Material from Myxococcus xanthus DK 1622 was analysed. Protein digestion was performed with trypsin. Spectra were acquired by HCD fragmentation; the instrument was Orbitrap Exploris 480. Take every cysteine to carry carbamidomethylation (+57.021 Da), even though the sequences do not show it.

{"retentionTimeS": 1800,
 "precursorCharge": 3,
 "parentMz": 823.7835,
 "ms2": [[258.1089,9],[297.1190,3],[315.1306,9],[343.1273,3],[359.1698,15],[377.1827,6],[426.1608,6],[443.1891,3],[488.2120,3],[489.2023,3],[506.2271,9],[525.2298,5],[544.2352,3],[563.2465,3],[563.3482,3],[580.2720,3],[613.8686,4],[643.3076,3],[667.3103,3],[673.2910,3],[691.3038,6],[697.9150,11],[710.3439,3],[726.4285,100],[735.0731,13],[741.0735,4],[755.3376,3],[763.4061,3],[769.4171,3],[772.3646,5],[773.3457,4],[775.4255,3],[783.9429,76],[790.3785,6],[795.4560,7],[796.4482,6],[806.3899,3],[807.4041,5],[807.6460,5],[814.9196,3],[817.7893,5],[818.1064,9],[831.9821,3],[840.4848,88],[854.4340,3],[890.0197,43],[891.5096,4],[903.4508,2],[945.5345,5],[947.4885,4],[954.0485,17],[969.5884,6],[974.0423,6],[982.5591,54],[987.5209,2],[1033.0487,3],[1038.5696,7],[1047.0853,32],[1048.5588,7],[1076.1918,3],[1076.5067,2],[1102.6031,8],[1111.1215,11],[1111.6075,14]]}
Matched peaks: 969.5884 (y9), 563.3482 (y10++), 613.8686 (y11++), 697.9150 (y13++), 726.4285 (y14++), 783.9429 (y15++), 840.4848 (y16++), 890.0197 (y17++), 954.0485 (y18++), 982.5591 (y19++), 1047.0853 (y20++), 1111.1215 (y21++), 741.0735 (y21+++), 377.1827 (b3), 506.2271 (b4), 563.2465 (b5), 691.3038 (b6), 790.3785 (b7), 903.4508 (b8), 775.4255 (y15-NH3++), 945.5345 (y18-NH3++), 974.0423 (y19-NH3++), 1038.5696 (y20-NH3++), 1102.6031 (y21-NH3++), 359.1698 (b3-H2O), 488.2120 (b4-H2O), 489.2023 (b4-NH3), 673.2910 (b6-H2O), 772.3646 (b7-H2O), 773.3457 (b7-NH3), 818.1064 (prec-NH3+++), 258.1089 (internal QE), 297.1190 (internal QEG-H2O), 315.1306 (internal QEG), 443.1891 (internal QEGQ)
Assignment: FTQEGQVLN[Deamidated]GPATRPLAAFPVVR
How sure: 0.99
Modified residues: deamidation on N9
Chemical formula: C112H177N31O32
Monoisotopic mass: 2468.3176 Da
Share of listed intensity explained: 82%
Bond coverage: 12 of 22
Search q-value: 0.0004
Protein match: Iron-sulfur cluster-binding protein, Rieske family (MXAN_6572, Q1CY29)
Location: 130-152
Organism: Myxococcus xanthus
Measured neutral mass: 2468.329 Da
Residues whose order the peaks leave open: F1-T2, P11-A12, P15-R23